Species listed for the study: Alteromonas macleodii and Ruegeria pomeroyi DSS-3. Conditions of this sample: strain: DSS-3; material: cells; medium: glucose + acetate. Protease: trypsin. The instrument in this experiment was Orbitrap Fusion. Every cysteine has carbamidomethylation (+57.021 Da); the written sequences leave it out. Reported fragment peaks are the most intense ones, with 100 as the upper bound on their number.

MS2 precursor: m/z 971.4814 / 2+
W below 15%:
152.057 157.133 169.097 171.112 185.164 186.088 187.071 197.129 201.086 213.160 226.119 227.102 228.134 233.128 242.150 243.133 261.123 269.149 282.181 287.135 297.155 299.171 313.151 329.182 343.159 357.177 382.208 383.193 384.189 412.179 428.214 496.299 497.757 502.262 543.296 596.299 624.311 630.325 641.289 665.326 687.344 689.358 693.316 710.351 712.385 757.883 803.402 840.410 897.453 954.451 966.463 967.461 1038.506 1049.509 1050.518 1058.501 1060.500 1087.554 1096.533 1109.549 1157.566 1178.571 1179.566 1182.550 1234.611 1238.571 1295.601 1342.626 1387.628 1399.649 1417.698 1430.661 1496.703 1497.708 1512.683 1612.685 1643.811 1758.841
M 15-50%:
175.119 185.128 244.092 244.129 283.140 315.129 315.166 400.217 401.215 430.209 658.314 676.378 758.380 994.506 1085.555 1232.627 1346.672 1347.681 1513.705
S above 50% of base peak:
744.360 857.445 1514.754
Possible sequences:
* LAGGEPANFLDIGGGATPER 90%
Modifications: none | Chemical formula: C84H132N24O29 | Precursor error: -5.6 ppm | Taxon: Ruegeria pomeroyi | Neutral mass: 1940.948 Da | Order not shown by the fragments: L1-A2, L10-D11, G15-A16, P18-E19
Peak assignments: 175.119 y1 +R; 401.215 y3 +PE; 502.262 y4 +T; 630.325 y6 +GA; 687.344 y7 +G; 744.360 y8 +G; 857.445 y9 +I; 1085.555 y11 +LD; 1232.627 y12 +F; 1346.672 y13 +N; 1417.698 y14 +A; 1514.754 y15 +P; 757.883 y15^2; 1643.811 y16 +E; 185.128 b2 +LA; 242.150 b3 +G; 299.171 b4 +G; 428.214 b5 +E; 596.299 b7 +PA; 710.351 b8 +N; 287.135 y2-NH3; 384.189 y3-NH3; 840.410 y9-NH3; 954.451 y10-H2O; 665.326 y13-NH3^2; 693.316 b8-NH3; 157.133 a2; 400.217 a5; 169.097 internal PA; 171.112 internal IG; 186.088 internal AN; 187.071 internal GE; 227.102 internal EP; 228.134 internal IGG; 244.092 internal GGE; 283.140 internal PAN; 315.129 internal AGGE; 343.159 internal DIGG; 430.209 internal PANF; 543.296 internal PANFL; 758.380 y15^2 M+1; 1347.681 y13 M+1